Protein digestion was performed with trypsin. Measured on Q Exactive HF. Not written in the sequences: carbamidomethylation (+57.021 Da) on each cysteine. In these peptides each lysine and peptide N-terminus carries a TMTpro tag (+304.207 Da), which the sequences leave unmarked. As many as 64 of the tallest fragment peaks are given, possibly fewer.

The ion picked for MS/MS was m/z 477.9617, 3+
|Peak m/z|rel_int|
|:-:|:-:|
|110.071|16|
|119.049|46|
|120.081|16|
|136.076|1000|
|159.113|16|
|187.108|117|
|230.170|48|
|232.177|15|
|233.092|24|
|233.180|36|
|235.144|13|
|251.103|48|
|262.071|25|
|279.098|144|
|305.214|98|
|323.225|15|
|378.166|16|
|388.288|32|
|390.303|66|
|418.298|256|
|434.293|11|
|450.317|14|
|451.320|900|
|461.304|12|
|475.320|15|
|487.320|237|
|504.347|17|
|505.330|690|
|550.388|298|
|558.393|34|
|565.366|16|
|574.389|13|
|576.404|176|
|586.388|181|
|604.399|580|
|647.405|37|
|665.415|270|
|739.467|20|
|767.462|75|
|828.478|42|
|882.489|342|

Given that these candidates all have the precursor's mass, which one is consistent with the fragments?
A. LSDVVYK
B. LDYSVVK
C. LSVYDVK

Candidate C.

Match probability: 99%
Labelled peaks: 451.32 -> y1+, 550.39 -> y2+, 665.42 -> y3+, 828.48 -> y4+, 418.30 -> b1+, 505.33 -> b2+, 604.40 -> b3+, 767.46 -> b4+, 882.49 -> b5+, 434.29 -> y1-NH3+, 647.41 -> y3-H2O+, 487.32 -> b2-H2O+, 586.39 -> b3-H2O+, 390.30 -> a1+, 576.40 -> a3+, 739.47 -> a4+, 159.11 -> SV-CO internal, 187.11 -> SV internal, 251.10 -> YD-CO internal, 279.10 -> YD internal, 378.17 -> VYD internal, 136.08 -> immonium Y, 305.21 -> whole tag